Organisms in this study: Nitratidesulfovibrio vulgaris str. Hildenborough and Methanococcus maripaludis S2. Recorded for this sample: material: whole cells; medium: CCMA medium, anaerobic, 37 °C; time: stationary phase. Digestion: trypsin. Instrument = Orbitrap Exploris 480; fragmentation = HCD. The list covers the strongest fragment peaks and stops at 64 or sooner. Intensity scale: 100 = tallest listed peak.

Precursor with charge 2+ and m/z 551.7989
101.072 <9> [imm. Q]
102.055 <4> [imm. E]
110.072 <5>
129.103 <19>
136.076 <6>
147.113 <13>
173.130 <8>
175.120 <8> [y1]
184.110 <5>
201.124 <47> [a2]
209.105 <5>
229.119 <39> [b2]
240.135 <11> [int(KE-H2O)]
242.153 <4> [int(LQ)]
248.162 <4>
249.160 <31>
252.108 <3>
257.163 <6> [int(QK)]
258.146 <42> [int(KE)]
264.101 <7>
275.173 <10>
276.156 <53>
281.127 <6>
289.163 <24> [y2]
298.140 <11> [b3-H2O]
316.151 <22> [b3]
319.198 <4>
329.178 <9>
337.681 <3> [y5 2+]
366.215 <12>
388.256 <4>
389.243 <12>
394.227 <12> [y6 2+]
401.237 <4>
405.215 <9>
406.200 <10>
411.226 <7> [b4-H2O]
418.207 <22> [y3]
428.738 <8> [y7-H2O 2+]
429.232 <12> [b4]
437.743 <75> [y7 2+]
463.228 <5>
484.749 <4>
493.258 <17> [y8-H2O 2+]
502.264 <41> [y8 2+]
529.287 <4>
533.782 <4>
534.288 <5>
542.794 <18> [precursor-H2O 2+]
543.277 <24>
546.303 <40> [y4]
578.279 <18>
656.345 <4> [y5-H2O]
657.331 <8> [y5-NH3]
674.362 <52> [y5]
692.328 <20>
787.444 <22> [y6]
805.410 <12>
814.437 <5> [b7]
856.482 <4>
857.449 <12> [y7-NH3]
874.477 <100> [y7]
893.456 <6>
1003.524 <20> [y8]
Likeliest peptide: VESLQKENR 99%
Modifications: none
Calculated monoisotopic mass: 1101.5778 Da
Backbone bonds with an ion: 8 of 8
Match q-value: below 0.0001
Taxon: Nitratidesulfovibrio vulgaris
Measured neutral mass: 1101.583 Da
Order not fixed by the main ion series: none